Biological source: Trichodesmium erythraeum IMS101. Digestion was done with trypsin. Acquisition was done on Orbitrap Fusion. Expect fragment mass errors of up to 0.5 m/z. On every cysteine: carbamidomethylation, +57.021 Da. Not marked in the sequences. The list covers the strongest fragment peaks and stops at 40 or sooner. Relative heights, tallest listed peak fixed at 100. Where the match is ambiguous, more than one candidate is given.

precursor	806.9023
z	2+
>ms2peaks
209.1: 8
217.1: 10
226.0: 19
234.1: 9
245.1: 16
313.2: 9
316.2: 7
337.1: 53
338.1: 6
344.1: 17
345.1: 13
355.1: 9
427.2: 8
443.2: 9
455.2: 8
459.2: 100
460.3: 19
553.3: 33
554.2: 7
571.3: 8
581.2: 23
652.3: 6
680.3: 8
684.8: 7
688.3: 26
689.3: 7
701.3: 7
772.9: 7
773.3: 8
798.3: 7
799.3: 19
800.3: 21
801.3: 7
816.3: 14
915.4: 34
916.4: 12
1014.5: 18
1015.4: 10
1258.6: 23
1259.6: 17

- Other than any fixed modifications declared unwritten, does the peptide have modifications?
  No, none to report.

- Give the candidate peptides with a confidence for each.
  EPQPFVVQGGDPQSK
Confidence: confident

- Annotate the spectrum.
  234.1  y2+
459.2  y4+
688.3  y7+
816.3  y8+
915.4  y9+
1014.5  y10+
1258.6  y12+
355.1  b3+
217.1  y2-NH3+
344.1  y3-H2O+
799.3  y8-NH3+
684.8  y13-H2O++
209.1  b2-H2O+
337.1  b3-H2O+
581.2  b5-H2O+
680.3  b6-H2O+
571.3  a5+
460.3  y4+ 13C
689.3  y7+ 13C
916.4  y9+ 13C
1015.4  y10+ 13C
1259.6  y12+ 13C

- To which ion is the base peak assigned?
  m/z 459.2 is assigned as y4+, that is, the last 4 residues (PQSK), charge 1+.

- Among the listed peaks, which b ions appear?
  b3.

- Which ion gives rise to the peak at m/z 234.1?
  The peak at m/z 234.1 is y2+: the last 2 residues (SK), charge 1+.

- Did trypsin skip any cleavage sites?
  None.